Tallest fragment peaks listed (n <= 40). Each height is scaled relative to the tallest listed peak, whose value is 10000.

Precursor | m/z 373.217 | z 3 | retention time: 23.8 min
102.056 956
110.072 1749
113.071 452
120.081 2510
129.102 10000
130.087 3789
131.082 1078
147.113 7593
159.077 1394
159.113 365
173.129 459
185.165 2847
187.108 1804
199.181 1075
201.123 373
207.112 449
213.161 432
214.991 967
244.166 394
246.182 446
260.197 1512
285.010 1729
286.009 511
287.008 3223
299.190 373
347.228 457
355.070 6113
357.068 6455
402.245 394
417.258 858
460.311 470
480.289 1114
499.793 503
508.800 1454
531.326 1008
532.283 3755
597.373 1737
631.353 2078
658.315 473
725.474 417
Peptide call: TGSFKHLTVK - 0.99
Mods: none
Chemical formula: C51H84N14O14
Backbone bonds with an ion: 8 of 9
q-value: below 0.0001
Stretches of unproven order: S3-F4
Assigned peaks:
mz,ion
110.072,imm(H)
120.081,imm(F)
129.102,y_1-H2O
130.087,y_1-NH3
131.082,a_2
147.113,y_1
159.077,b_2
246.182,y_2
299.190,y_5²⁺
347.228,y_3
460.311,y_4
480.289,y_8²⁺
499.793,y_9-H2O²⁺
508.800,y_9²⁺
597.373,y_5
725.474,y_6

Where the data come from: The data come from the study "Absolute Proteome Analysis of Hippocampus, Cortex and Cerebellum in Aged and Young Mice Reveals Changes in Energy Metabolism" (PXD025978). Organism(s): Mus musculus. Sample details: strain: C57BL/10J; extract: SDS lysate, MED FASP LysC and trypsin digest. For digestion, trypsin was used. MS instrument: Q Exactive HF | fragmentation: HCD.